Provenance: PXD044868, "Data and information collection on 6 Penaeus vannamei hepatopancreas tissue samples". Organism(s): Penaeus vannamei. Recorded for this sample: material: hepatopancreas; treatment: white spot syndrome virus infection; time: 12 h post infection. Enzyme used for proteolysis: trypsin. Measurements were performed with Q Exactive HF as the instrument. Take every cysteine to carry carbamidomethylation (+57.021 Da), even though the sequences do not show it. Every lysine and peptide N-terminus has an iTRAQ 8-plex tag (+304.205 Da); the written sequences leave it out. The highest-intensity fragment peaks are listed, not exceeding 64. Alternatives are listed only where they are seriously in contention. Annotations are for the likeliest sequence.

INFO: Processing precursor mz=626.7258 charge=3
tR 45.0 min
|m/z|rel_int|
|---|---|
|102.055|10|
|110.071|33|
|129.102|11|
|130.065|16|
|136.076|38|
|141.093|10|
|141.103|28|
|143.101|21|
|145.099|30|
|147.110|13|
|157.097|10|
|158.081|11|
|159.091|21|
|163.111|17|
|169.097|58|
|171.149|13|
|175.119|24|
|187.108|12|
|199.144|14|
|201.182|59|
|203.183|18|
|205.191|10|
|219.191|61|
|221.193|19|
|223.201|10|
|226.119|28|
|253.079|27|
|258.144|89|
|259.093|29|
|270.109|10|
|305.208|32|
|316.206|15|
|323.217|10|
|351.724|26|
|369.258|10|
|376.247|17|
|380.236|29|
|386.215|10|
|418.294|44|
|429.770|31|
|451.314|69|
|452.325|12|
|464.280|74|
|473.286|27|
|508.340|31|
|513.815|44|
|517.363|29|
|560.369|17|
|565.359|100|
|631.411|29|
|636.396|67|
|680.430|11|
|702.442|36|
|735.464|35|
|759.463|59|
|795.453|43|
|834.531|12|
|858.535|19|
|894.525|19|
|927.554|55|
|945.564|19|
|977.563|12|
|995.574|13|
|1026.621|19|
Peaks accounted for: y1 (451.314), y2 (508.340), y3 (565.359), y4 (636.396), y5 (735.464), y6 (834.531), b1 (376.247), b3 (560.369), b4 (631.411), b5 (702.442), b6 (759.463), b7 (858.535), b8 (945.564), b8-H2O (927.554), b9-H2O (1026.621)
Interpretation: ALAAAGVSVVVAGGK
Assignment confidence: 0.99
Mods: only the fixed ones
Elemental formula: C70[13C]14H148N22[15N]2O23
Monoisotopic mass: 1877.1560 Da
Precursor mass error: -0.2 ppm
Share of listed intensity explained: 32%
Bonds covered: 13 of 14
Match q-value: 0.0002
Precursor neutral mass: 1877.156 Da
Order not fixed by the main ion series: L2-A3